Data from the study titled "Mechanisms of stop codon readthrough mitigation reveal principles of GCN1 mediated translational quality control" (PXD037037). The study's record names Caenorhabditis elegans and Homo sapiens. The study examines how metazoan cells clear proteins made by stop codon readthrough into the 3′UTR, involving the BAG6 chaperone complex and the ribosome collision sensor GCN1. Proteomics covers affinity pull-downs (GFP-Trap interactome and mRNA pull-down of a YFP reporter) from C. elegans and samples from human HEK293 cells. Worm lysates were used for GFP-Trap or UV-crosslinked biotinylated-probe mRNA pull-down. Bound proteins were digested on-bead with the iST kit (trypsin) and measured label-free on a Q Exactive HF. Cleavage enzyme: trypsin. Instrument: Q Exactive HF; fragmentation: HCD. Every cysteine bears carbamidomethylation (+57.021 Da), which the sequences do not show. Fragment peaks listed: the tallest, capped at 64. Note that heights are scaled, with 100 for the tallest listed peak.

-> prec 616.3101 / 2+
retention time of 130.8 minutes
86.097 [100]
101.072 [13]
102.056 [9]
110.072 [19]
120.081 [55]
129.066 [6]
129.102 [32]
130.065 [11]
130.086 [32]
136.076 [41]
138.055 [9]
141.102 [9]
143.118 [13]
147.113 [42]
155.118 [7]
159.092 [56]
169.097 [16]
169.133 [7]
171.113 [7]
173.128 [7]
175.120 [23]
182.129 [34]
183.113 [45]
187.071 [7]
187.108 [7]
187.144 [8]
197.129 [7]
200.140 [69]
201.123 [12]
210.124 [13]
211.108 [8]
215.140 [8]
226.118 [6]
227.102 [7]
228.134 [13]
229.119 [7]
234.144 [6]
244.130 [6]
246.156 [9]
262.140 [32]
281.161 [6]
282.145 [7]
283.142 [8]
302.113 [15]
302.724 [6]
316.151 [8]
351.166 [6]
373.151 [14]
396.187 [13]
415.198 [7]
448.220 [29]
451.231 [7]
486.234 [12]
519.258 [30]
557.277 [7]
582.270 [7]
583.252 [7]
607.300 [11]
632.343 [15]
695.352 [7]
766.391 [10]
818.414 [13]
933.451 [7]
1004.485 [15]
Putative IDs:
#1 QVADWLAWDK	0.99
Calculated monoisotopic mass: 1230.6033 Da
Precursor error: +1.9 ppm
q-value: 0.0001
From protein: Phosphoglucomutase-2 (pgm-2, O45934)
Residues: 11-20
Residues the ladder does not order: Q1-V2
Peak annotations:
86.097 [100] = immonium L/I
101.072 [13] = a(1)
102.056 [9] = n/a
110.072 [19] = n/a
120.081 [55] = n/a
129.066 [6] = n/a
129.102 [32] = y(1)-H2O
130.065 [11] = n/a
130.086 [32] = y(1)-NH3
136.076 [41] = n/a
138.055 [9] = n/a
141.102 [9] = n/a
143.118 [13] = internal VA-CO
147.113 [42] = y(1)
155.118 [7] = n/a
159.092 [56] = immonium W
169.097 [16] = n/a
169.133 [7] = n/a
171.113 [7] = internal VA
173.128 [7] = n/a
175.120 [23] = n/a
182.129 [34] = n/a
183.113 [45] = n/a
187.071 [7] = internal AD
187.108 [7] = n/a
187.144 [8] = n/a
197.129 [7] = n/a
200.140 [69] = a(2)
201.123 [12] = n/a
210.124 [13] = b(2)-H2O
211.108 [8] = b(2)-NH3
215.140 [8] = n/a
226.118 [6] = n/a
227.102 [7] = n/a
228.134 [13] = b(2)
229.119 [7] = n/a
234.144 [6] = n/a
244.130 [6] = y(2)-H2O
246.156 [9] = n/a
262.140 [32] = y(2)
281.161 [6] = b(3)-H2O
282.145 [7] = b(3)-NH3
283.142 [8] = n/a
302.113 [15] = internal DW
302.724 [6] = n/a
316.151 [8] = n/a
351.166 [6] = n/a
373.151 [14] = internal ADW
396.187 [13] = b(4)-H2O
415.198 [7] = internal DWL
448.220 [29] = y(3)
451.231 [7] = n/a
486.234 [12] = internal ADWL
519.258 [30] = y(4)
557.277 [7] = n/a
582.270 [7] = b(5)-H2O
583.252 [7] = b(5)-NH3
607.300 [11] = precursor-H2O++
632.343 [15] = y(5)
695.352 [7] = b(6)-H2O
766.391 [10] = b(7)-H2O
818.414 [13] = y(6)
933.451 [7] = y(7)
1004.485 [15] = y(8)